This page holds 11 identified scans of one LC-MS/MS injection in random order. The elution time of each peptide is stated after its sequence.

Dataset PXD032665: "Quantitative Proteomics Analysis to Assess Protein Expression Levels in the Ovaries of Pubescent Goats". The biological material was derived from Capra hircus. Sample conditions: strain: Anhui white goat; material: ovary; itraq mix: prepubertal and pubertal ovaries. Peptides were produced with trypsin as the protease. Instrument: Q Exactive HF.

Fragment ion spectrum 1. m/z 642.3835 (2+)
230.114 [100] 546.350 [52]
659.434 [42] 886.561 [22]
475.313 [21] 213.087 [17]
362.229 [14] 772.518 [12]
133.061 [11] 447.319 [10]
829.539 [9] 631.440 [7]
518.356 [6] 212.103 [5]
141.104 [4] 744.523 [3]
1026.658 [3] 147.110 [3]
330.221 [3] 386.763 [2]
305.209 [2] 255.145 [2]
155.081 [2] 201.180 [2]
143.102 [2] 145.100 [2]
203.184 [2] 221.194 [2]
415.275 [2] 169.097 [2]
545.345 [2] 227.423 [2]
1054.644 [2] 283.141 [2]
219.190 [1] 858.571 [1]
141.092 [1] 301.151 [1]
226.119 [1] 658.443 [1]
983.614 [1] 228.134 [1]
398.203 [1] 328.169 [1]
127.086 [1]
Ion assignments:
mz,ion
133.061,y_1
230.114,y_2
301.151,y_3
398.203,y_4
362.229,b_1
475.313,b_2
546.350,b_3
659.434,b_4
772.518,b_5
829.539,b_6
886.561,b_7
983.614,b_8
1054.644,b_9
212.103,y_2-H2O
213.087,y_2-NH3
283.141,y_3-H2O
447.319,a_2
518.356,a_3
631.440,a_4
744.523,a_5
858.571,a_7
1026.658,a_9
127.086,int(GP-CO)
155.081,int(GP)
169.097,int(PA)
226.119,int(GPA)
228.134,int(LGG)
305.209,intact tag
Sequences that fit: {"(itraq8)-GLALLGGPAPN": 0.99}
tR = 50.2 min

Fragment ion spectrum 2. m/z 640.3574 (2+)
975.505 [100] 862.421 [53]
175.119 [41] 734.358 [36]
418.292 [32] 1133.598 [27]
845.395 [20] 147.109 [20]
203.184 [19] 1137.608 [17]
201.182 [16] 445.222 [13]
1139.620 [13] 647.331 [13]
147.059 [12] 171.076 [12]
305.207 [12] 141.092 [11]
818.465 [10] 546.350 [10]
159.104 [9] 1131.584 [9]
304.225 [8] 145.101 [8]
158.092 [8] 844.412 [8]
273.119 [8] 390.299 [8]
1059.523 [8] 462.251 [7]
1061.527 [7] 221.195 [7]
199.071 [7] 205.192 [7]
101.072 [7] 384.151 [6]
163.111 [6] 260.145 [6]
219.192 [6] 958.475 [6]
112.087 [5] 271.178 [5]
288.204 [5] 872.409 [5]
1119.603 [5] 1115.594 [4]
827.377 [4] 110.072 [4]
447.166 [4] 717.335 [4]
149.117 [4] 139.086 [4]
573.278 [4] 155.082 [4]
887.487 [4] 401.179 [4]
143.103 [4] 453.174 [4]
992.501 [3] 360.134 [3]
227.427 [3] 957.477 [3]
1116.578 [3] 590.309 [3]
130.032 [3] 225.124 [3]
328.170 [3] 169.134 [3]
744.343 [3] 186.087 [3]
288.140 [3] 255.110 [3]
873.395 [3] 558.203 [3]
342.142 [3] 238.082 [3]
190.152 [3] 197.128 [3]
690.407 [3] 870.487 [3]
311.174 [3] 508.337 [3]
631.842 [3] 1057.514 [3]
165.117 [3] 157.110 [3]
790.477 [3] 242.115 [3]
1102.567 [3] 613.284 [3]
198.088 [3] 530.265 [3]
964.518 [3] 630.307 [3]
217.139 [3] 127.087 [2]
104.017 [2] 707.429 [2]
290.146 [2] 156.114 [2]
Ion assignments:
mz,ion
175.119,y_1
288.204,y_2
462.251,y_3
590.309,y_4
647.331,y_5
734.358,y_6
862.421,y_7
418.292,b_1
546.350,b_2
690.407,b_4
818.465,b_5
992.501,b_6
158.092,y_1-NH3
271.178,y_2-NH3
445.222,y_3-NH3
573.278,y_4-NH3
630.307,y_5-NH3
717.335,y_6-NH3
844.412,y_7-H2O
845.395,y_7-NH3
975.505,b_6-NH3
390.299,a_1
790.477,a_5
964.518,a_6
631.842,parent-NH3^2
186.087,int(GQ)
255.110,int(QSG-H2O)
260.145,int(C(pam)L-CO)
273.119,int(QSG)
288.140,int(C(pam)L)
360.134,int(GQC(pam))
401.179,int(QSGQ)
447.166,int(SGQC(pam))
101.072,Q immonium
112.087,R-NH3 immonium
Sequences that fit: {"(itraq8)-IQSGQC(pam)LR": 0.90}
tR = 27.0 min

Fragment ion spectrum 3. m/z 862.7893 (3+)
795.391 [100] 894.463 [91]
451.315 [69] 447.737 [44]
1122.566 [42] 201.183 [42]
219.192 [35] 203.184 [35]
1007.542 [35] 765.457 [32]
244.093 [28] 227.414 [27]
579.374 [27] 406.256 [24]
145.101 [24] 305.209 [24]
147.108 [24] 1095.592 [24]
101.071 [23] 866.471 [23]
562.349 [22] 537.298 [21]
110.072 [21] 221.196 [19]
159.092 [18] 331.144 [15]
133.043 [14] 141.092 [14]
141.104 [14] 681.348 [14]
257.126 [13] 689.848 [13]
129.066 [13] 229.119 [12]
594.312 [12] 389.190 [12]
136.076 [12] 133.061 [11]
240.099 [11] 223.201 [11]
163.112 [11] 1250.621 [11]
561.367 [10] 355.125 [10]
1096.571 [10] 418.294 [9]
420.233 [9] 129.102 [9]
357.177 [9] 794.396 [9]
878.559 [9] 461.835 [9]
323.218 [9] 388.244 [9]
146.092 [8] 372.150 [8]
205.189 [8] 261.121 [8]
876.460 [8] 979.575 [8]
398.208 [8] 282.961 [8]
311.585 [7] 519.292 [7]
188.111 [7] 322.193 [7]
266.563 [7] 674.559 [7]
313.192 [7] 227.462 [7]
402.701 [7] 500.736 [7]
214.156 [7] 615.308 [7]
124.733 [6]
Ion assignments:
mz,ion
451.315,y_1
579.374,y_2
765.457,y_3
1095.592,y_6
406.256,b_1
537.298,b_2
594.312,b_3
681.348,b_4
795.391,b_5
894.463,b_6
1007.542,b_7
1122.566,b_8
1250.621,b_9
562.349,y_2-NH3
519.292,b_2-H2O
331.144,int(LGC(cam))
372.150,int(DQQ)
101.071,Q immonium
133.043,C(cam) immonium
159.092,W immonium
305.209,intact tag
Sequences that fit: {"(itraq8)-TMGSNVLDQQLGC(cam)LWQK(itraq8)": 0.99}
tR = 52.9 min

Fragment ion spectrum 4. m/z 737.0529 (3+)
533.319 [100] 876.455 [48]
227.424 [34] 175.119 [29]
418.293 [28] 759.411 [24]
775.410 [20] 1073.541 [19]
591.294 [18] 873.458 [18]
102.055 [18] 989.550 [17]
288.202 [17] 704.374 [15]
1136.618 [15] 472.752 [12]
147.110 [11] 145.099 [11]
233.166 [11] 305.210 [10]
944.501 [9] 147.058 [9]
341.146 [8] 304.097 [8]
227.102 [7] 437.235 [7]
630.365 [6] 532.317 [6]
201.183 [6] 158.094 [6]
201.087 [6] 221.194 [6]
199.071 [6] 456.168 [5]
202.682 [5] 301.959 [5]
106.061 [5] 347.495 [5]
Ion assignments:
mz,ion
175.119,y_1
288.202,y_2
591.294,y_4
704.374,y_5
775.410,y_6
876.455,y_7
989.550,y_8
1136.618,y_9
418.293,b_1
533.319,b_2
630.365,b_3
759.411,b_4
873.458,b_5
944.501,b_6
1073.541,b_7
158.094,y_1-NH3
201.087,int(AE)
227.102,int(PE)
304.097,int(C(cam)E(me))
341.146,int(PEN)
456.168,int(DPEN)
102.055,E immonium
305.210,intact tag
Sequences that fit: {"(itraq8)-IDPENAEFLTALC(cam)E(me)LR": 0.90}
tR = 57.8 min

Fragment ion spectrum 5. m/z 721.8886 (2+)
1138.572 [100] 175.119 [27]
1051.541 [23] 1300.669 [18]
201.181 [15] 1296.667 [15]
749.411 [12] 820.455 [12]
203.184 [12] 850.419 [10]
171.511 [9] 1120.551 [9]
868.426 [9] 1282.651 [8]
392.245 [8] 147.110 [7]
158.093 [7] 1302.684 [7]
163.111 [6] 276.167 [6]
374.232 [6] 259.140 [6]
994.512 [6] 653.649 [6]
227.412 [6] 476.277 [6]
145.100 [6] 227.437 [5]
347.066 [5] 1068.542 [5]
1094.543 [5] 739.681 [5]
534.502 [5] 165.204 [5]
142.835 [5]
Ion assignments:
mz,ion
175.119,y_1
276.167,y_2
476.277,y_4
749.411,y_7
820.455,y_8
994.512,y_10
1051.541,y_11
392.245,b_1
868.426,b_7
1068.542,b_9
158.093,y_1-NH3
259.140,y_2-NH3
850.419,b_7-H2O
Sequences that fit: {"(itraq8)-SGSSASSVTVTR": 0.99}
tR = 22.2 min

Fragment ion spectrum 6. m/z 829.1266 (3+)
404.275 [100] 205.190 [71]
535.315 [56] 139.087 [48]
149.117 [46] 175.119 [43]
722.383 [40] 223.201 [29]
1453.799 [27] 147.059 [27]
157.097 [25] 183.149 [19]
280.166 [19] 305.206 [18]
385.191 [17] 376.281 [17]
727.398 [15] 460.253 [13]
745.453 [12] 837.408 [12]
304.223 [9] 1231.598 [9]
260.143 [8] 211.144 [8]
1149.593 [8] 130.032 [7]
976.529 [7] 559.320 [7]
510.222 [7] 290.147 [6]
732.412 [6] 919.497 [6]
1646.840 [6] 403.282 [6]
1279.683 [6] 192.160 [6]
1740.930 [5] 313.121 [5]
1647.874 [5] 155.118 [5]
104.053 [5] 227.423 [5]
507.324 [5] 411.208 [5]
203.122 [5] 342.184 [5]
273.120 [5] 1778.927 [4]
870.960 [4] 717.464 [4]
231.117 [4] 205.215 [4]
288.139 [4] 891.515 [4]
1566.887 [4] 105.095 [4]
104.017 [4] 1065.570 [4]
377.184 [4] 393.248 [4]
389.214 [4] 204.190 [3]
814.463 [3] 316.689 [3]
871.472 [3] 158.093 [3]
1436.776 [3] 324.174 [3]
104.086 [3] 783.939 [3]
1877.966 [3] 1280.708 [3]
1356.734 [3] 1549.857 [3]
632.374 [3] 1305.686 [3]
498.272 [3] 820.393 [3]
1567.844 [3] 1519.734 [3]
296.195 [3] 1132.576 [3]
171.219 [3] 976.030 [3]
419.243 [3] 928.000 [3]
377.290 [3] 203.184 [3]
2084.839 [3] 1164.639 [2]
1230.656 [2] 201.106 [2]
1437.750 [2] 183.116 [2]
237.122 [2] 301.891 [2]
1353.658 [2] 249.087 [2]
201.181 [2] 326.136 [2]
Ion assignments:
mz,ion
175.119,y_1
290.147,y_2
389.214,y_3
460.253,y_4
559.320,y_5
280.166,y_5^2
722.383,y_6
837.408,y_7
1356.734,y_9
1453.799,y_10
727.398,y_10^2
1566.887,y_11
783.939,y_11^2
1740.930,y_12
870.960,y_12^2
976.030,y_14^2
404.275,b_1
535.315,b_2
632.374,b_3
745.453,b_4
919.497,b_5
158.093,y_1-NH3
273.120,y_2-NH3
820.393,y_7-NH3
1436.776,y_10-NH3
1549.857,y_11-NH3
376.281,a_1
507.324,a_2
717.464,a_4
183.149,int(PI-CO)
211.144,int(PI)
260.143,int(IC(pam)-CO)
288.139,int(IC(pam))
342.184,int(MPI)
385.191,int(PIC(pam))
498.272,int(PIC(pam)L)
104.053,M immonium
Sequences that fit: {"(itraq8)-VMPIC(pam)LPSK(itraq8)DYVAVDR": 0.90}
tR = 47.3 min

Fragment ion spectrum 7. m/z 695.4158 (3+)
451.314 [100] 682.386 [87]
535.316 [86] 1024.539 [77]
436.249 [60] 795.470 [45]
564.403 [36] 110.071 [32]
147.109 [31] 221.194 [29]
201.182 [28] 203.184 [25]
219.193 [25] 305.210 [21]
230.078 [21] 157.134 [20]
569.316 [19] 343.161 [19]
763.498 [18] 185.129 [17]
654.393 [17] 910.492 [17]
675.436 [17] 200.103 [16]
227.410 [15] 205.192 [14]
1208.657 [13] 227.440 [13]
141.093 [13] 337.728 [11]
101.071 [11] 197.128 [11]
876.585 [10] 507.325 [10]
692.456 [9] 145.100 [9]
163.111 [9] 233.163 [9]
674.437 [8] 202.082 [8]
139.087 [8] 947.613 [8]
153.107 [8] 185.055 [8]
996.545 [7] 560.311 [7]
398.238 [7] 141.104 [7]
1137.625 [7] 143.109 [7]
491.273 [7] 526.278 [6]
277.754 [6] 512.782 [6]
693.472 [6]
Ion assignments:
mz,ion
451.314,y_1
564.403,y_2
692.456,y_3
763.498,y_4
876.585,y_5
947.613,y_6
436.249,b_1
535.316,b_2
682.386,b_3
795.470,b_4
910.492,b_5
1024.539,b_6
1137.625,b_7
1208.657,b_8
675.436,y_3-NH3
507.325,a_2
654.393,a_3
996.545,a_6
157.134,int(IA-CO)
185.129,int(IA)
200.103,int(AQ)
343.161,int(IN(deam)N)
101.071,Q immonium
305.210,intact tag
Sequences that fit: {"(itraq8)-MVFIN(deam)NIALAQIK(itraq8)": 0.95}
tR = 55.9 min

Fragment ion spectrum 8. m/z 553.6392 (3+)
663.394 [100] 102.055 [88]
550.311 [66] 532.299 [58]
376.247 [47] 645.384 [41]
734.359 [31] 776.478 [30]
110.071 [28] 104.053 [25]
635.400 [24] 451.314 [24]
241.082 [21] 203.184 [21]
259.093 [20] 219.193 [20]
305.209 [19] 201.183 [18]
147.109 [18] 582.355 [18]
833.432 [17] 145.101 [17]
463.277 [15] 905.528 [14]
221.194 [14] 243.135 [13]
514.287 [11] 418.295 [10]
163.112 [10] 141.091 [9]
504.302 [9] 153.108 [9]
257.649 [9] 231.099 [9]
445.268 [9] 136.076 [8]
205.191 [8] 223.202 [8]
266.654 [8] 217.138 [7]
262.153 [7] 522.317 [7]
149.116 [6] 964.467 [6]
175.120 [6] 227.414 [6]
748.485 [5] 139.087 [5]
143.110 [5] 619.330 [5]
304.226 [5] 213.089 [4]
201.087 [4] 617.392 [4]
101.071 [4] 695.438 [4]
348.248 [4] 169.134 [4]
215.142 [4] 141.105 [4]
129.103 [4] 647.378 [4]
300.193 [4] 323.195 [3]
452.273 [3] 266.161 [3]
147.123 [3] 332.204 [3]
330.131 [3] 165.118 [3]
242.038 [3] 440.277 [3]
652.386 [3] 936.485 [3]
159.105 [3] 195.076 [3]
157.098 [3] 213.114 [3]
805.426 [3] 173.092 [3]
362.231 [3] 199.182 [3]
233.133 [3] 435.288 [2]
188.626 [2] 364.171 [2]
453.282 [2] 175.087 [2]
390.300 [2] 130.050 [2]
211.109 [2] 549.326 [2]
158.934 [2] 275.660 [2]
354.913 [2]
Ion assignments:
mz,ion
451.314,y_1
582.355,y_2
695.438,y_3
463.277,y_5^2
376.247,b_1
504.302,b_2
619.330,b_3
734.359,b_4
833.432,b_5
964.467,b_6
348.248,a_1
805.426,a_5
101.071,Q immonium
104.053,M immonium
305.209,intact tag
Sequences that fit: {"(itraq8)-AQN(deam)DVMLMK(itraq8)": 0.99}
tR = 37.8 min

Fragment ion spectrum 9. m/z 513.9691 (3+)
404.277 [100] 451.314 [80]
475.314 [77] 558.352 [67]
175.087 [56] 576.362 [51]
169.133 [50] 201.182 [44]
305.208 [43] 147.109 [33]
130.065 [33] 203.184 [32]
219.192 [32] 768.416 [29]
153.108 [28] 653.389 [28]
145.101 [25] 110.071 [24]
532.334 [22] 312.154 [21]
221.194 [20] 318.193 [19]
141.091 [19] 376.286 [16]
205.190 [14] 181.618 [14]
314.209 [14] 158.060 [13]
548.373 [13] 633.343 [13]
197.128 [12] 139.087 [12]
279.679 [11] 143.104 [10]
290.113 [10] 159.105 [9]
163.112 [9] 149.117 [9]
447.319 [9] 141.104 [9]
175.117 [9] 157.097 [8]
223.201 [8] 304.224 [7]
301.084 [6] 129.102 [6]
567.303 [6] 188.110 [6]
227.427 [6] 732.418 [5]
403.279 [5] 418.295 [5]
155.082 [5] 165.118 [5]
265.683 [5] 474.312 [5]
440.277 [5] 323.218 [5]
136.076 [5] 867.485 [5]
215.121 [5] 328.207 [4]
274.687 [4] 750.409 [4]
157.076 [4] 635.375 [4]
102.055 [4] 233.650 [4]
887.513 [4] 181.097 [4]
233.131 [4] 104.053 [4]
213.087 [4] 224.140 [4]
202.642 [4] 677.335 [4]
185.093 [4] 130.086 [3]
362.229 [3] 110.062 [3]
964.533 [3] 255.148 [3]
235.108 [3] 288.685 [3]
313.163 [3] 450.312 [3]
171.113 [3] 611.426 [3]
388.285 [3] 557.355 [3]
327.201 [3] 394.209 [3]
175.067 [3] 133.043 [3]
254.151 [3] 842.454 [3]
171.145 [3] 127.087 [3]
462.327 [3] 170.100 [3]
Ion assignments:
mz,ion
451.314,y_1
653.389,y_2
327.201,y_2^2
768.416,y_3
867.485,y_4
964.533,y_5
404.277,b_1
475.314,b_2
576.362,b_3
887.513,b_6
635.375,y_2-H2O
750.409,y_3-H2O
558.352,b_3-H2O
376.286,a_1
447.319,a_2
548.373,a_3
312.154,int(PVD)
305.208,intact tag
Sequences that fit: {"(itraq8)-VATPVDW(ox)K(itraq8)": 0.90}
tR = 37.5 min

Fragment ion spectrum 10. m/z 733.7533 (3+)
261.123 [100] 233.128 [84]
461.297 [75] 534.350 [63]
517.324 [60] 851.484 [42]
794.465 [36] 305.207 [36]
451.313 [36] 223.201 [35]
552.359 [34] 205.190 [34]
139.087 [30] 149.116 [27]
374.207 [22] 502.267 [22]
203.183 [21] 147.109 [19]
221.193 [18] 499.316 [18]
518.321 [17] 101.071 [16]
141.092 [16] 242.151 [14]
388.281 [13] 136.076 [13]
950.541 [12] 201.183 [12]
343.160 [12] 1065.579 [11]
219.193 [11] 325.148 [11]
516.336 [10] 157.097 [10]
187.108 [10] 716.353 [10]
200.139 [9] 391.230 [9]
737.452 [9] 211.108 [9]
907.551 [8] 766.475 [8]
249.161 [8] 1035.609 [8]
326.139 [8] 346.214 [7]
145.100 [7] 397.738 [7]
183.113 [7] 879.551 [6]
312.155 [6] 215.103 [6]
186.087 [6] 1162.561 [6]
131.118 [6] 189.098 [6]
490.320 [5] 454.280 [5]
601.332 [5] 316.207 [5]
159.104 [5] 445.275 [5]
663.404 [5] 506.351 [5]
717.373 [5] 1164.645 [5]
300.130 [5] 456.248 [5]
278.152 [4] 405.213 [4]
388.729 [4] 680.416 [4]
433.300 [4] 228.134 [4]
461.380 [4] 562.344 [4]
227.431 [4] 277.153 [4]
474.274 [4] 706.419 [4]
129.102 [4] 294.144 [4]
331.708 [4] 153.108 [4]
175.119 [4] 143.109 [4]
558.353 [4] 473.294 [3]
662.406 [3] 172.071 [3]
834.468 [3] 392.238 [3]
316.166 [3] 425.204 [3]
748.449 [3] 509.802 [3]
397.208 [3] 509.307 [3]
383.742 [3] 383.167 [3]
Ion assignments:
mz,ion
451.313,y_1
552.359,y_2
680.416,y_3
737.452,y_4
851.484,y_6
950.541,y_7
1065.579,y_8
1164.645,y_9
534.350,b_2
316.207,b_3^2
794.465,b_4
397.738,b_4^2
907.551,b_5
454.280,b_5^2
1035.609,b_6
518.321,b_6^2
662.406,y_3-H2O
663.404,y_3-NH3
331.708,y_3-H2O^2
834.468,y_6-NH3
516.336,b_2-H2O
517.324,b_2-NH3
388.729,b_4-H2O^2
445.275,b_5-H2O^2
509.307,b_6-H2O^2
509.802,b_6-NH3^2
506.351,a_2
766.475,a_4
879.551,a_5
172.071,int(GGG)
300.130,int(GGGQ)
343.160,int(QVD)
374.207,int(PYI)
405.213,int(YIQ)
502.267,int(PYIQ)
601.332,int(PYIQV)
716.353,int(PYIQVD)
101.071,Q immonium
136.076,Y immonium
Sequences that fit: {"TK(itraq8)PYIQVDVGGGQTK(itraq8)": 0.99}
tR = 34.1 min

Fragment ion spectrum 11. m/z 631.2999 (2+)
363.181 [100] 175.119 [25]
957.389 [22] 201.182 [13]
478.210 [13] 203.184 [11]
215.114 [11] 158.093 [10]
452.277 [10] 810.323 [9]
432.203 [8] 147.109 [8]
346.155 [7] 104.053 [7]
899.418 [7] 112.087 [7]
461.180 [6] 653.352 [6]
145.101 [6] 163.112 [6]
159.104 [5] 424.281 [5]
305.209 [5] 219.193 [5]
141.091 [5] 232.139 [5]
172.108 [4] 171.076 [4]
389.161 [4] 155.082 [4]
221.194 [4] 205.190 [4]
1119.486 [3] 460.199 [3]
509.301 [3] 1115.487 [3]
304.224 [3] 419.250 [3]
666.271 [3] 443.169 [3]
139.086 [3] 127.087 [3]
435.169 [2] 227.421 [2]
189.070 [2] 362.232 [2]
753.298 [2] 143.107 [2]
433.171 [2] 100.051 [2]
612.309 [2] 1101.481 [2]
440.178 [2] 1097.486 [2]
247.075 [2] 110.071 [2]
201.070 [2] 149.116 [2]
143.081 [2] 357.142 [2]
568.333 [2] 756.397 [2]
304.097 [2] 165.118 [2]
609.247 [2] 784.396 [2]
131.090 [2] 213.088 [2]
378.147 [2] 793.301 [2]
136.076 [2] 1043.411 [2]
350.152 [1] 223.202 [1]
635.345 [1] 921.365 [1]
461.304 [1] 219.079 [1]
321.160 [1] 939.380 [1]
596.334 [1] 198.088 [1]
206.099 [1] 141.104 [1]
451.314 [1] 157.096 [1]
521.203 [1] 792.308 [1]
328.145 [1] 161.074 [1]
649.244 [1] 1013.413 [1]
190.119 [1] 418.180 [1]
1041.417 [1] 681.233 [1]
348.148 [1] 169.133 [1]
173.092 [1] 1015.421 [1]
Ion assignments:
mz,ion
175.119,y_1
232.139,y_2
363.181,y_3
478.210,y_4
609.247,y_5
666.271,y_6
753.298,y_7
810.323,y_8
452.277,b_1
509.301,b_2
596.334,b_3
653.352,b_4
784.396,b_5
899.418,b_6
158.093,y_1-NH3
215.114,y_2-NH3
346.155,y_3-NH3
460.199,y_4-H2O
461.180,y_4-NH3
649.244,y_6-NH3
792.308,y_8-H2O
793.301,y_8-NH3
635.345,b_4-H2O
424.281,a_1
568.333,a_3
756.397,a_5
161.074,int(GM-CO)
189.070,int(GM)
219.079,int(MN(deam)-CO)
247.075,int(MN(deam))
304.097,int(GMN(deam))
104.053,M immonium
112.087,R-NH3 immonium
Sequences that fit: {"(itraq8)-FGSGMN(deam)MGR": 0.99}
tR = 33.9 min